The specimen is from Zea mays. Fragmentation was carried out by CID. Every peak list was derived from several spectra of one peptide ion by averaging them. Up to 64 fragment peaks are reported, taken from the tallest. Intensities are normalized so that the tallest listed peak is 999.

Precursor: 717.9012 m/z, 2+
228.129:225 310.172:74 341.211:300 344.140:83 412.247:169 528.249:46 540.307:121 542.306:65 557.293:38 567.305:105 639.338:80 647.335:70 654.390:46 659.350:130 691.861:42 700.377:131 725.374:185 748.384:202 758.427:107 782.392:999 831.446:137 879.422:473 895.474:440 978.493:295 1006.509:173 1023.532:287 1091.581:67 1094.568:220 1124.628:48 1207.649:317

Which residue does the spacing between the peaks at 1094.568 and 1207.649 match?
A difference of 113.081 is observed; it matches leucine or isoleucine (L/I), residue mass 113.084.

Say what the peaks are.
310.172: y2 +YK | 567.305: y5 +TGV | 725.374: y7 +SA | 782.392: y8 +G | 895.474: y9 +L | 1023.532: y10 +Q | 1094.568: y11 +A | 1207.649: y12 +L | 228.129: b2 +VQ | 341.211: b3 +L | 412.247: b4 +A | 540.307: b5 +Q | 1006.509: y10-NH3 | 659.350: y13-H2O 2+

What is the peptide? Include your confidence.
VQLAQLGSATGVYK, probability 0.99

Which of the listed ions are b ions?
b2, b3, b4 and b5.

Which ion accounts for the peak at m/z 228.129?
At m/z 228.129: b2, corresponding to the first 2 residues (VQ), charge 1+.

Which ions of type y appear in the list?
y2, y5, y7, y8, y9, y10, y11 and y12.